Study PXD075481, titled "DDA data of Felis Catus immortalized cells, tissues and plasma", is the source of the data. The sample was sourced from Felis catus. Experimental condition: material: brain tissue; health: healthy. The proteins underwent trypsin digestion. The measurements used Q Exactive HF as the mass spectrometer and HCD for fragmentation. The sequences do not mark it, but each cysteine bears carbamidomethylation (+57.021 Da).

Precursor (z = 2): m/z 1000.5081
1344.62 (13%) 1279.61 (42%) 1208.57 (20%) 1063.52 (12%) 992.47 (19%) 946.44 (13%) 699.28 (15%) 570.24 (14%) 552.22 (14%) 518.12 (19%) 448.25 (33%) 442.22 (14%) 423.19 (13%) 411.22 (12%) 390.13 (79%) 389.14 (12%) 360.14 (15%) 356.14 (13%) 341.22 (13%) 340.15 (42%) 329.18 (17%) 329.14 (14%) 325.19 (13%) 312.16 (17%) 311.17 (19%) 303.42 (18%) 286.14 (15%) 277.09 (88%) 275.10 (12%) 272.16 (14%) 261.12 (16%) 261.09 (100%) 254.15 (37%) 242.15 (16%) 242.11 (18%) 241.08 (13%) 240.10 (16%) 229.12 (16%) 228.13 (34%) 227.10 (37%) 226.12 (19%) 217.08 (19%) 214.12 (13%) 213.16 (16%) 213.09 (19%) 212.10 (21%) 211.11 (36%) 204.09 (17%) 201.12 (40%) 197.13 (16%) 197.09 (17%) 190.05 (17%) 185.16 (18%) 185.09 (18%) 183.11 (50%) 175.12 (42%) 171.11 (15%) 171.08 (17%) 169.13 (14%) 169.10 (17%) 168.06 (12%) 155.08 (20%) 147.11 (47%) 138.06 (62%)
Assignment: (pyro)-QVETEEAGVVTTAAASVNLK
Reliability: fairly confident, 90%
Formula: C85H142N22O33 | Theoretical neutral mass: 1999.0110 Da | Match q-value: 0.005
Peak assignments: y1 147.11 | a2 183.11 | b2 211.11 | a3 312.16 | b3 340.15 | b4-H2O 423.19 | b5 570.24 | b6 699.28